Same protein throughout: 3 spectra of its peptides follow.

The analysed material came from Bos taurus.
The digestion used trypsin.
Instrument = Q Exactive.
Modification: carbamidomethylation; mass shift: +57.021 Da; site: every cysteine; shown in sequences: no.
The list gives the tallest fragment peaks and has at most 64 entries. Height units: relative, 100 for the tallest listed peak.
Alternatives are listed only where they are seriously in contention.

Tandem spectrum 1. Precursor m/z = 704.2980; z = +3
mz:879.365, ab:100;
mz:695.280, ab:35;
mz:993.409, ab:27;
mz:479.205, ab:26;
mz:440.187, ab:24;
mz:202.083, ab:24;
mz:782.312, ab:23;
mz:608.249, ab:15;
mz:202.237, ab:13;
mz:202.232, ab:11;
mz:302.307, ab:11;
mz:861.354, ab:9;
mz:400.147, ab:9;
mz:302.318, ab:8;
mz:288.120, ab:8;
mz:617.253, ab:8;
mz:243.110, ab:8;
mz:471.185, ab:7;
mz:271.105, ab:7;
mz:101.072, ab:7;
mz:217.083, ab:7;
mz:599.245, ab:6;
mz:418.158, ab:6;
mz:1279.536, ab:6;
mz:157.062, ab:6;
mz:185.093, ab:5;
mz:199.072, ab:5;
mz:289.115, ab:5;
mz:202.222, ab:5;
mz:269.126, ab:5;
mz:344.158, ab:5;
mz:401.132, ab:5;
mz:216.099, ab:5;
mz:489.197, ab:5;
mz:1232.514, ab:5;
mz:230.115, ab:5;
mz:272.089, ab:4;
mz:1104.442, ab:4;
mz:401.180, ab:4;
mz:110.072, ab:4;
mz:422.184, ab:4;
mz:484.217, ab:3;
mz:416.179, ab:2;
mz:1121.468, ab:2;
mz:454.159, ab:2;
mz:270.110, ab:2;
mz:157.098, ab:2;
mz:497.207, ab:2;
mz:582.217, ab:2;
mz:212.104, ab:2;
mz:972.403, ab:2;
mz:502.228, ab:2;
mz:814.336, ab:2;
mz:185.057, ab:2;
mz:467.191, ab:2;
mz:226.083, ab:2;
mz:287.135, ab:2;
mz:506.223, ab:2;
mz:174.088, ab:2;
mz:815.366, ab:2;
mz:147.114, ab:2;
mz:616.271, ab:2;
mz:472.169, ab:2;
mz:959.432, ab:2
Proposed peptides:
* SNSEAQSQGTQNPSSEGSCR	99%
Explained peaks: {"y(3)": 422.18, "y(4)": 479.21, "y(5)": 608.25, "y(6)": 695.28, "y(7)": 782.31, "y(8)": 879.37, "y(8)^2": 440.19, "y(9)": 993.41, "y(9)^2": 497.21, "y(10)": 1121.47, "y(12)": 1279.54, "b(2)": 202.08, "b(3)": 289.12, "b(4)": 418.16, "b(5)": 489.20, "b(6)": 617.25, "b(12)": 1232.51, "y(8)-H2O": 861.35, "y(10)-NH3": 1104.44, "b(2)-NH3": 185.06, "b(3)-H2O": 271.11, "b(3)-NH3": 272.09, "b(4)-H2O": 400.15, "b(4)-NH3": 401.13, "b(5)-H2O": 471.19, "b(5)-NH3": 472.17, "b(6)-H2O": 599.25, "b(8)-H2O": 814.34, "b(10)-H2O": 972.40, "a(2)": 174.09, "int PS-CO": 157.10, "int PS": 185.09, "int SE-H2O": 199.07, "int NP": 212.10, "int QS": 216.10, "int SE": 217.08, "int TQ": 230.12, "int QN": 243.11, "int AQS-H2O": 269.13, "int SEA-H2O": 270.11, "int AQS": 287.14, "int SEA": 288.12, "int QSQ": 344.16, "int QSQG": 401.18, "int SEAQ": 416.18, "immonium Q": 101.07}

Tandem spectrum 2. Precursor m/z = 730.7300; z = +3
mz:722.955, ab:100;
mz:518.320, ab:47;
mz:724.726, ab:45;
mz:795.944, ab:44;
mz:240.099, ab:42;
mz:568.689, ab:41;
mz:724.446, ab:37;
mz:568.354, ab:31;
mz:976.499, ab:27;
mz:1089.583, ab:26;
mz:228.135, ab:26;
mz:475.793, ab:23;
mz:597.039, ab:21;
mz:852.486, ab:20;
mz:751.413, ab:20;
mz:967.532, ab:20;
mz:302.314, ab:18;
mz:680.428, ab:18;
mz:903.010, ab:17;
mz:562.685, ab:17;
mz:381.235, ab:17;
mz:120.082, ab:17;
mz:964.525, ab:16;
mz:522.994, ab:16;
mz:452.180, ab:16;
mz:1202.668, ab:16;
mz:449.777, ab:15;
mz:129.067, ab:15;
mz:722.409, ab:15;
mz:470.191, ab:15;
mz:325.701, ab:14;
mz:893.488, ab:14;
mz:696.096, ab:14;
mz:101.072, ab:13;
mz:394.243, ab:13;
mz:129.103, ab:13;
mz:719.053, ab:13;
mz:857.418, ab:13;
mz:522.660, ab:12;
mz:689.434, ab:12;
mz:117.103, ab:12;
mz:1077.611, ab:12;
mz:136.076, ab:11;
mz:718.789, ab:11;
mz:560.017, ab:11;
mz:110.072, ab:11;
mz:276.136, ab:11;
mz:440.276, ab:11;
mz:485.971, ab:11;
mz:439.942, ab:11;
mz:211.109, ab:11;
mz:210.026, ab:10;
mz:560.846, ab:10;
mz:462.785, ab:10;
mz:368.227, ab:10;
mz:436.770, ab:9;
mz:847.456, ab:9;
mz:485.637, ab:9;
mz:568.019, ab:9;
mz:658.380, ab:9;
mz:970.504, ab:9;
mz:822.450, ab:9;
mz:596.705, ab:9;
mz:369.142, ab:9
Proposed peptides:
* QQETLFQLLIEEKKEGEK	99%
Explained peaks: {"y(7)": 847.46, "y(8)": 976.50, "y(9)": 1089.58, "y(10)": 1202.67, "y(11)^2": 658.38, "y(12)^2": 722.41, "y(13)^2": 795.94, "y(14)^2": 852.49, "y(15)^2": 903.01, "y(16)^2": 967.53, "y(1)-H2O": 129.10, "b(2)-NH3": 240.10, "b(3)-NH3": 369.14, "b(4)-NH3": 470.19, "b(7)-H2O": 857.42, "b(8)-H2O": 970.50, "a(1)": 101.07, "parent-H2O^3": 724.73, "immonium F": 120.08}

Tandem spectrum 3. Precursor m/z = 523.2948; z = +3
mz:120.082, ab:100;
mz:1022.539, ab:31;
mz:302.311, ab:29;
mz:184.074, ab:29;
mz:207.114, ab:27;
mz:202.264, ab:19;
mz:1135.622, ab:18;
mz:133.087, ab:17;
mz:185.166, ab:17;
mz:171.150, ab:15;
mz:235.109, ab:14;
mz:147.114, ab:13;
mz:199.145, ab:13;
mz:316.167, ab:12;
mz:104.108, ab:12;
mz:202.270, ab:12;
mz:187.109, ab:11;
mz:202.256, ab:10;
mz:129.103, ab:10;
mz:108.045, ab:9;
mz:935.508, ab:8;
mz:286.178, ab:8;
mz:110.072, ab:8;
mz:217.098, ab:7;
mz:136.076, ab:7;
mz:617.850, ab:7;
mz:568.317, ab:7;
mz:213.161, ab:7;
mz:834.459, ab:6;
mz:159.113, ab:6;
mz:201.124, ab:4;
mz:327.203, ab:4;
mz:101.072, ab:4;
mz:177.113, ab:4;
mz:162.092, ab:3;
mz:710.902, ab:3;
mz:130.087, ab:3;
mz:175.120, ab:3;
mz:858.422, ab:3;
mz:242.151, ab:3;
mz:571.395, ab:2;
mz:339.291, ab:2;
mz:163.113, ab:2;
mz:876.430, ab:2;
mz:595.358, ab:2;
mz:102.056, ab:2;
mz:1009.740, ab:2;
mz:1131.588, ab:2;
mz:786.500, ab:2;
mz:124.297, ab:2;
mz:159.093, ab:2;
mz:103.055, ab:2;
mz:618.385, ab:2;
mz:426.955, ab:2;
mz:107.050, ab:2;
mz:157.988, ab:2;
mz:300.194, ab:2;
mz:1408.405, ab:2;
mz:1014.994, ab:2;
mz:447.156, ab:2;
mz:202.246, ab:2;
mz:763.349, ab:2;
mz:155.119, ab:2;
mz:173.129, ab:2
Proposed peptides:
* FSVVISTSEKETIK	99%
Explained peaks: {"y(1)": 147.11, "y(5)": 618.39, "y(7)": 834.46, "y(8)": 935.51, "y(9)": 1022.54, "y(10)": 1135.62, "y(10)^2": 568.32, "y(11)^2": 617.85, "y(13)^2": 710.90, "b(2)": 235.11, "y(1)-H2O": 129.10, "y(1)-NH3": 130.09, "b(2)-H2O": 217.10, "b(3)-H2O": 316.17, "a(2)": 207.11, "int SV-CO": 159.11, "int VV-CO": 171.15, "int IS-CO": 173.13, "int VI-CO": 185.17, "int SV": 187.11, "int VV": 199.15, "int IS": 201.12, "int VI": 213.16, "int SVV": 286.18, "int VIS": 300.19, "immonium E": 102.06, "immonium F": 120.08}

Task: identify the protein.
Inositol polyphosphate 1-phosphatase (INPP1, P21327).

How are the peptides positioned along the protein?
QQETLFQLLIEEKKEGEK (24-41), SNSEAQSQGTQNPSSEGSCR (241-260), FSVVISTSEKETIK (261-274).

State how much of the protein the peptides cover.
That is 52 of 400 residues, so 13%.